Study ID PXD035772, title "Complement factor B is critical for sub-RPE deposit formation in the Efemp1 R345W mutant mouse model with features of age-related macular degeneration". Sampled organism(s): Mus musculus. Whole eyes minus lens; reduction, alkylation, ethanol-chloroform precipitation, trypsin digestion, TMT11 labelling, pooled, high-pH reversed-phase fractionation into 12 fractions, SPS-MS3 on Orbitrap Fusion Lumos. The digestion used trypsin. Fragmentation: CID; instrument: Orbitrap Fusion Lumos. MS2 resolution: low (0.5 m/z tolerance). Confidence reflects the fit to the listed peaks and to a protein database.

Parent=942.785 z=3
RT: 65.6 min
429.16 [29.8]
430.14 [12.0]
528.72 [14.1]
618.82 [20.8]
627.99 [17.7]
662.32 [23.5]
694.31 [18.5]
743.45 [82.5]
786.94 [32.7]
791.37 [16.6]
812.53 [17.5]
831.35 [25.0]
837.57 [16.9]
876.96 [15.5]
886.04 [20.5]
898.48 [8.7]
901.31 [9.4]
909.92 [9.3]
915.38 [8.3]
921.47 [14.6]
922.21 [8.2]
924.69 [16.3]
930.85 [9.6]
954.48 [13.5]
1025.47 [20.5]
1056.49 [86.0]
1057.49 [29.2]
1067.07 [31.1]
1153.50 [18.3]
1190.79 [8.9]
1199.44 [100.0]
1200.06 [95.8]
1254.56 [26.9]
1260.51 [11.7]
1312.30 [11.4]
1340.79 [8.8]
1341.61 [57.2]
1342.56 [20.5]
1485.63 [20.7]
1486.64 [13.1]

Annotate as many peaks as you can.
429.16 is y4, 430.14 is y4 iso1, 528.72 is y10^2, 627.99 is b9^2, 694.31 is y7, 743.45 is y14^2, 786.94 is y15^2, 791.37 is b5, 812.53 is b13^2, 831.35 is y8, 837.57 is y16^2, 876.96 is b14-18^2, 886.04 is b14^2, 901.31 is y17^2, 954.48 is b6, 1025.47 is b7, 1056.49 is y10, 1057.49 is y10 iso1, 1067.07 is b17^2, 1153.50 is b8, 1199.44 is b20^2, 1254.56 is b9, 1260.51 is y12, 1312.30 is b22^2, 1340.79 is b23^2, 1341.61 is b10, 1342.56 is b10 iso1, 1485.63 is y14, 1486.64 is y14 iso1

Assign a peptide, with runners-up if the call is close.
  [+229.1629]-QQAAYYAQTSPQGM[+15.9949]PQHPPAPQGQ (confidence 0.99)

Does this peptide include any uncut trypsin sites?
Zero missed sites.

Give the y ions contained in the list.
y4, y7, y8, y10, y12, y14, y15, y16 and y17.

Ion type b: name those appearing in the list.
b5, b6, b7, b8, b9, b10, b13, b14, b17, b20, b22 and b23.

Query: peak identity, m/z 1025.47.
For m/z 1025.47, the assignment is b7: the first 7 residues (QQAAYYA), charge 1+.